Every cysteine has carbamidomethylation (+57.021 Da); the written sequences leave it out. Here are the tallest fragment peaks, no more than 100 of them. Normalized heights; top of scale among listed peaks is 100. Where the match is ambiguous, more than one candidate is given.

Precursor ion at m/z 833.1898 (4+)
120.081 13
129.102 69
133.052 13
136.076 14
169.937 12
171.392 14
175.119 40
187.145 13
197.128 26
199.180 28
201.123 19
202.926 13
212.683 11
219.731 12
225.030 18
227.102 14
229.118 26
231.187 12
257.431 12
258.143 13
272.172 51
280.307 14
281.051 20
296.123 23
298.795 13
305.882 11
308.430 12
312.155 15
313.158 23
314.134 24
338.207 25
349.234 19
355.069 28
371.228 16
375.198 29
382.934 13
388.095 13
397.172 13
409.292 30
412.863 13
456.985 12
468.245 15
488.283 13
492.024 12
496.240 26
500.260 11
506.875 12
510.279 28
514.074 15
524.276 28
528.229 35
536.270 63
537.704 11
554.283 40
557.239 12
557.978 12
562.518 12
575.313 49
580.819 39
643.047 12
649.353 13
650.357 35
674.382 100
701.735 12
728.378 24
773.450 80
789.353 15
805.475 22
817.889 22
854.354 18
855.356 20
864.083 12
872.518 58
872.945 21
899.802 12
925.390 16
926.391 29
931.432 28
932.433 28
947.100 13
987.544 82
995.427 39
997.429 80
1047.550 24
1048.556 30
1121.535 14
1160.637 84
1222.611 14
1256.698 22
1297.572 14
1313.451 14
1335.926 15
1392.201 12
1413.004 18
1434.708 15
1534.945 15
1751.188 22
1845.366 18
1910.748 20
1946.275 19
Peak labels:
mz,ion
136.08,imm(Y)
175.12,y1
296.12,internal PSE-H2O
314.13,internal PSE
371.23,internal VSLA
375.20,y3
488.28,y4
524.28,b9^2
528.23,internal PESVD
575.31,y5
580.82,b10^2
674.38,y6
728.38,b13-H2O^2
773.45,y7
872.52,y8
872.95,b16^2
987.54,y9
1047.55,b9
1048.56,b9 iso1
1160.64,b10
Rank 1: KYNKPSETVIPESVDGLQENLDVVVSLAER picked at isotope +1
Reliability: probable, 90%
Chemical formula: C145H238N38O51
Intensity explained: 34%
Backbone bonds with an ion: 11 of 29
Organism: Homo sapiens
Precursor neutral mass: 3328.730 Da (M+1 peak)
Order not fixed by the main ion series: K1-V9, P11-G16, L17-L21, A28-E29

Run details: Derived from Homo sapiens. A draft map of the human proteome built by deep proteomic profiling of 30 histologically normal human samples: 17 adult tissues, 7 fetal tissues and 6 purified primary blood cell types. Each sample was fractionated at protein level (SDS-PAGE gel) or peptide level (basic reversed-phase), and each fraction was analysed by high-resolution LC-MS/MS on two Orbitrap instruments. Digestion of the proteins employed trypsin. Precursor fragmentation: HCD.